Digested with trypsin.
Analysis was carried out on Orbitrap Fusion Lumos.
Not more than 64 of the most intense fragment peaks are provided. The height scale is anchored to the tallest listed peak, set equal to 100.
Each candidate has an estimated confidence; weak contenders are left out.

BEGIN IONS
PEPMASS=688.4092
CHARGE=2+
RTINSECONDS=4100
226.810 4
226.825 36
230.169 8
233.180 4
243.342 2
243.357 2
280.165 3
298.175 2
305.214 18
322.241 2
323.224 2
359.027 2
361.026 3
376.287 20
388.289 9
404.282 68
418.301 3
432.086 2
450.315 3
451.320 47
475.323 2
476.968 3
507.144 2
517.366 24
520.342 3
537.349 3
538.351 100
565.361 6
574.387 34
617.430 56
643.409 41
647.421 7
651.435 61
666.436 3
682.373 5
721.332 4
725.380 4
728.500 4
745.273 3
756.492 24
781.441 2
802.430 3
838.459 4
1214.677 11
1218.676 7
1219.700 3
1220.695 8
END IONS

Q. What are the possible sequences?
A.
* [TMTpro]-VIGC[Trioxidation]LSK[TMTpro] [0.90]

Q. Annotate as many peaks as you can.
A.
451.320 y1
538.351 y2
651.435 y3
802.430 y4
404.282 b1
517.366 b2
574.387 b3
725.380 b4
838.459 b5
520.342 y2-H2O
376.287 a1
305.214 intact tag